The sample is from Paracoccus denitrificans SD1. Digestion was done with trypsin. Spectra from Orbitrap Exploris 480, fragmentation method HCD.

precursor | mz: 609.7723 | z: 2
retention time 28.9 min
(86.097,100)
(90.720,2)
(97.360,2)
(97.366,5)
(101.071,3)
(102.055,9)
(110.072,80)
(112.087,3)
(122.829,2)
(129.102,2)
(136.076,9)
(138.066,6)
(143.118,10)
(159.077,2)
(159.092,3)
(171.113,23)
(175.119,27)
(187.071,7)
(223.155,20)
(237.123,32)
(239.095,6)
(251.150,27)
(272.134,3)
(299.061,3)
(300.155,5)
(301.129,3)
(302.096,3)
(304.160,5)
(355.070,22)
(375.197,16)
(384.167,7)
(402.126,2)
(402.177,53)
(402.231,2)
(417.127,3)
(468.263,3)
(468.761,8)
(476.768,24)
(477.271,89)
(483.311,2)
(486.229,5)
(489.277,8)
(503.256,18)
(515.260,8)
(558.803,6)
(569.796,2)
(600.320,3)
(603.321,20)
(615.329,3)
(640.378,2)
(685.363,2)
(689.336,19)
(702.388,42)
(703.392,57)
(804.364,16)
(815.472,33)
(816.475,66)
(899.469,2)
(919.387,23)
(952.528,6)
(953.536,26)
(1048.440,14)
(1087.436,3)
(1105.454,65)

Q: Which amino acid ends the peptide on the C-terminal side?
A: Arginine, i.e. R.

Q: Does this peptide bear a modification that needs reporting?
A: No reportable modification.

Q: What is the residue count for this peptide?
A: 10 amino acid residues.

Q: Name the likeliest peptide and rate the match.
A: IGEDDWQAER (99%)

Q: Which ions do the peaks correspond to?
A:
86.097,L/I immonium
101.071,Q immonium
102.055,E immonium
112.087,R-17 immonium
143.118,a2
159.092,W immonium
171.113,b2
175.119,y1
300.155,b3
302.096,internal GED
304.160,y2
375.197,y3
417.127,internal GEDD
486.229,y4-17
503.256,y4
689.336,y5
804.364,y6
919.387,y7
1048.440,y8
1087.436,y9-18
1105.454,y9
Probable co-eluting peptide: TYHLVNSINR [z=2] - b3 402.177, y4 489.277, b4 515.260, y5 603.321, y6 702.388, y7 815.472, y8 952.528